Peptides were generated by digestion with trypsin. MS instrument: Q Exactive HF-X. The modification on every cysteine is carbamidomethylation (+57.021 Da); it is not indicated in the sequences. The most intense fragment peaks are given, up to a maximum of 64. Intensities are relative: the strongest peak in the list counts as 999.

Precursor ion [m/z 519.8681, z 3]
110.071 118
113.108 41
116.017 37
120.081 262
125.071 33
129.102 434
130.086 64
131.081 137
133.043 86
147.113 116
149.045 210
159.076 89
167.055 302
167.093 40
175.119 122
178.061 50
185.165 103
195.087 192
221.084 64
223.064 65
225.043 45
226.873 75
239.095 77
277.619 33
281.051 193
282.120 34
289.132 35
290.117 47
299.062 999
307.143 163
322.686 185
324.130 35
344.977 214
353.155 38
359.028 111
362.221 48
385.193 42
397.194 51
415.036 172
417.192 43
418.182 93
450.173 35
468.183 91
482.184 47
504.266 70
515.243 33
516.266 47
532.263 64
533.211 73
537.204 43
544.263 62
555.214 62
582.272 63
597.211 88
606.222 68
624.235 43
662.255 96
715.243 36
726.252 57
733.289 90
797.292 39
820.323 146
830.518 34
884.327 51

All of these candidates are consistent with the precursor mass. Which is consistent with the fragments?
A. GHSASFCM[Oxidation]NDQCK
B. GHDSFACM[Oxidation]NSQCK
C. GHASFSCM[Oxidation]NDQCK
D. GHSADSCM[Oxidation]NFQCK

GHSADSCM[Oxidation]NFQCK, choice D.

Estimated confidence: 0.99
Interpreted peaks: y1-H2O (129.102) | imm. F (120.081) | b2 (195.087) | y2 (307.143) | imm. H (110.071) | y1 (147.113) | b5 (468.183) | imm. C(cam) (133.043) | y1-NH3 (130.086) | y4 (582.272) | b6 (555.214) | y2-NH3 (290.117) | b6-H2O (537.204) | y3-H2O (417.192) | a2 (167.093) | b4 (353.155) | b7 (715.243) | b5-H2O (450.173) | y2-H2O (289.132) | b3 (282.120)